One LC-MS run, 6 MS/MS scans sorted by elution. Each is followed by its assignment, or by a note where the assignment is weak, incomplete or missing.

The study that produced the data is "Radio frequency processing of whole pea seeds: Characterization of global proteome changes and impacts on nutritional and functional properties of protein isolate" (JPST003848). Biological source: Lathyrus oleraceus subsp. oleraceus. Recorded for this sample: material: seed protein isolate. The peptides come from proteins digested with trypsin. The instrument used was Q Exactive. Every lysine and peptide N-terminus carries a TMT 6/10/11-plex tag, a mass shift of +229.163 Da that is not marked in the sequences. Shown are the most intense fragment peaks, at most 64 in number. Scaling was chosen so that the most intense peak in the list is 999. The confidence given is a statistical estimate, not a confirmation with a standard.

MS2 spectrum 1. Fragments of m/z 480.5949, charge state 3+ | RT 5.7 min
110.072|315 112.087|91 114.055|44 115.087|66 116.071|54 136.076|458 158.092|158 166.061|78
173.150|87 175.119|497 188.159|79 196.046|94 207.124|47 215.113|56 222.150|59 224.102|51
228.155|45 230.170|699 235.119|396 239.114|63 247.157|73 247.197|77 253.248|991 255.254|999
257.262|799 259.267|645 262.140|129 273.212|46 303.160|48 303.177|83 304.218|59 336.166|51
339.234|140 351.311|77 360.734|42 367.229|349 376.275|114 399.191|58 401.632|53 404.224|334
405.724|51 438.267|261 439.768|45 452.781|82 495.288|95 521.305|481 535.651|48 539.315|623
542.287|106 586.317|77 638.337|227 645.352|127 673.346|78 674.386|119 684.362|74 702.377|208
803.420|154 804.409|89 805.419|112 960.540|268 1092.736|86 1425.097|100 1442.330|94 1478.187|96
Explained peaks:
230.170: whole tag
539.315: b3
175.119: y1
521.305: b3-18
136.076: Imm-Y
367.229: b1
404.224: y4
110.072: Imm-H
438.267: b2
638.337: y6
702.377: b4
158.092: y1-17
339.234: a1
262.140: y5-18^2+
674.386: a4
112.087: Imm-R-17
303.177: y3
684.362: b4-18
215.113: y2-17
336.166: int PHT
Peptide matches:
1. HATYVPHTAGR isolated at M+1 | probable
Modifications: only the fixed ones | Calculated mass: 1437.7680 Da | Intensity explained: 43%

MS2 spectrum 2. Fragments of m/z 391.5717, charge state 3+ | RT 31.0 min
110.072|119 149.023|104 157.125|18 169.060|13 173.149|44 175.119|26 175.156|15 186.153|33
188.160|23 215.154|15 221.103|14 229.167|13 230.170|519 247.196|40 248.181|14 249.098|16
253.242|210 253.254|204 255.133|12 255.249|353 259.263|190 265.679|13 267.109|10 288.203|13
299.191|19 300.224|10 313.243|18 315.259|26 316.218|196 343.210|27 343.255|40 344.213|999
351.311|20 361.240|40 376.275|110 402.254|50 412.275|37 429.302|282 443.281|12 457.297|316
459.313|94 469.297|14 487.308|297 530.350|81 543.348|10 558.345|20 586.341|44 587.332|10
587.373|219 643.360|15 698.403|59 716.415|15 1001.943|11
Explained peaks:
344.213: b1
230.170: whole tag
457.297: b2
429.302: a2
587.373: y4
316.218: a1
376.275: y1
459.313: y2
530.350: y3
698.403: y5-18
586.341: b3
558.345: a3
643.360: b4
716.415: y5
265.679: y3^2+
Peptide matches:
1. NIEGAT[Dehydrated]K | probable
Modifications: dehydration on T6 | Calculated mass: 1171.6967 Da | Intensity explained: 58%

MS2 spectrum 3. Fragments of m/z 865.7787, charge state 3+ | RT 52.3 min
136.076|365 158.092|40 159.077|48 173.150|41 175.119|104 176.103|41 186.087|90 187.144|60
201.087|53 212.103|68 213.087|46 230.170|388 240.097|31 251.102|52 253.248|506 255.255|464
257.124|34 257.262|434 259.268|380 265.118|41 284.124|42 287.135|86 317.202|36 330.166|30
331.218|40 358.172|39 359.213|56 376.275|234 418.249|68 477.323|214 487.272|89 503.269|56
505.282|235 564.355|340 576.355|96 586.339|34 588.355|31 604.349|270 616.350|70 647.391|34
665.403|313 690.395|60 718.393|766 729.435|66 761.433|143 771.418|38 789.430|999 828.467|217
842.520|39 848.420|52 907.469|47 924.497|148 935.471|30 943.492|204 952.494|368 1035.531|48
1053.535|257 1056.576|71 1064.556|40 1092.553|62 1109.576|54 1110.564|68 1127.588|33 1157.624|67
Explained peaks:
789.430: b6
718.393: b5
230.170: whole tag
952.494: b7
136.076: Imm-Y
564.355: y3
665.403: y4
604.349: b4
1053.535: b8
505.282: b3
376.275: y1
828.467: y5
477.323: y2
943.492: y6
924.497: a7
761.433: a6
576.355: a4
186.087: int NA
487.272: b3-18
287.135: int TGQ
1056.576: y7
418.249: b2
1110.564: b9
1157.624: y8
1092.553: b9-18
690.395: a5
201.087: int AE
1035.531: b8-18
159.077: int TG
265.118: int YT
158.092: int NA-28
358.172: int TGQA
771.418: b6-18
317.202: b1
647.391: y4-18
257.124: int GQA
586.339: b4-18
935.471: b7-17
330.166: int TLD
Peptide matches:
1. STSVNAYTGQAETLDYTSTK | confident
Modifications: only the fixed ones | Calculated mass: 2594.3117 Da | Intensity explained: 70% | Peptide ends: one end was not made by the enzyme

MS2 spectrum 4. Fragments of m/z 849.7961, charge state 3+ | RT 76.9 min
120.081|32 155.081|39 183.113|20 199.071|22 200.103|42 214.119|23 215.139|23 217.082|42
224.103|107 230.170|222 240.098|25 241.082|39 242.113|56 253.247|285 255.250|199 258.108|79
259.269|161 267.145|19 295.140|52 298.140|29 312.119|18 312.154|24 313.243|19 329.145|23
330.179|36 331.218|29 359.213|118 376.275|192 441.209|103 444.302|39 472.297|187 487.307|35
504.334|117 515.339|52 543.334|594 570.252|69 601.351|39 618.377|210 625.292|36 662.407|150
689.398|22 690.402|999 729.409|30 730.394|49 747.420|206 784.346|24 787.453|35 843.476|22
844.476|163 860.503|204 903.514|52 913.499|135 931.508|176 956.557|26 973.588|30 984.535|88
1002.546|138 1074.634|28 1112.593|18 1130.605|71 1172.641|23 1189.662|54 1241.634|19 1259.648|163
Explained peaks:
690.402: b4
543.334: b3
230.170: whole tag
618.377: y3
747.420: y4
860.503: y5
376.275: y1
472.297: b2
931.508: b7
844.476: b6
1259.648: b10
662.407: a4
1002.546: b8
913.499: b7-18
359.213: b1
504.334: y2
224.103: int PGS-18
441.209: int PGSAQ
984.535: b8-18
258.108: int QE
1130.605: b9
570.252: int PGSAQE
242.113: int PGS
1189.662: y8
903.514: a7
515.339: a3
730.394: y4-17
217.082: int DT
200.103: int AQ
155.081: int PG
601.351: y3-17
444.302: a2
787.453: b5
120.081: Imm-F
973.588: y6
729.409: y4-18
331.218: a1
1074.634: y7
956.557: y6-17
240.098: int QE-18
215.139: int TI
329.145: int AQE
1172.641: y8-17
199.071: int DT-18
843.476: y5-17
1241.634: b10-18
1112.593: b9-18
Peptide matches:
1. ELAFPGSAQEVDTILENQK | likely

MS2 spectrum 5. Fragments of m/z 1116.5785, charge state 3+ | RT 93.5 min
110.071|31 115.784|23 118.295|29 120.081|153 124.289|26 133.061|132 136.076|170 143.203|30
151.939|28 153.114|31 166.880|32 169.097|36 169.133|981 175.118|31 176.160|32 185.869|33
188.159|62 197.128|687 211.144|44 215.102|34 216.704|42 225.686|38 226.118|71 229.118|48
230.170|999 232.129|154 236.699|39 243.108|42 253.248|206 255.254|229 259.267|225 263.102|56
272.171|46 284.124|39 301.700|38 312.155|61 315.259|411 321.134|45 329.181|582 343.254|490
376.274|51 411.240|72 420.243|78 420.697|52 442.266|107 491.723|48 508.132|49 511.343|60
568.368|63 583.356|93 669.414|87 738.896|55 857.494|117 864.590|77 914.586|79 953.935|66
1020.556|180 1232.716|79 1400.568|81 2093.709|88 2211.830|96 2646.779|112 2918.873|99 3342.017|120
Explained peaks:
230.170: whole tag
329.181: y3
343.254: b1
315.259: a1
1020.556: b8
136.076: Imm-Y
232.129: y2
120.081: Imm-F
133.061: y1
857.494: b7
442.266: y4
669.414: b5
1232.716: b10
226.118: int PAG
568.368: b4
312.155: y3-17
511.343: b3
215.102: y2-17
Peptide matches:
1. IPAGTTSYLVNQDDEEDLRVVDFVIPVN | probable
Modifications: only the fixed ones | Calculated mass: 3346.7136 Da | Intensity explained: 47% | Peptide ends: one end was not made by the enzyme

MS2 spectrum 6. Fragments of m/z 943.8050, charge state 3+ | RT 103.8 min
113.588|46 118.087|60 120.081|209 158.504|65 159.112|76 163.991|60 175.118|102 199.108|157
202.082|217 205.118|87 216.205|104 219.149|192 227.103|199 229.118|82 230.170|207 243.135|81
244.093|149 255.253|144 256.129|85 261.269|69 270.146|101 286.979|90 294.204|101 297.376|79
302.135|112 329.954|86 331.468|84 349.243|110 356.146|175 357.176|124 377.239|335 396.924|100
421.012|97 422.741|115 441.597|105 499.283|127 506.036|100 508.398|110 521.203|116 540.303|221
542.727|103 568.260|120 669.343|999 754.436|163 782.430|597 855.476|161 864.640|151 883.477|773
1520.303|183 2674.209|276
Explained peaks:
669.343: b3
883.477: b5
782.430: b4
377.239: b1
540.303: b2
202.082: int NS
120.081: Imm-F
230.170: whole tag
227.103: int PE
356.146: int PEE
754.436: a4
855.476: a5
199.108: int TP
244.093: int EN
357.176: int LQD
302.135: y3-17
349.243: a1
205.118: y2
229.118: int DL
243.135: int EI
118.087: y1
Peptide matches:
1. FYEITPEENSQLQDLDIFVNSV | probable
Modifications: only the fixed ones | Calculated mass: 2828.3959 Da | Intensity explained: 62% | Peptide ends: one end was not made by the enzyme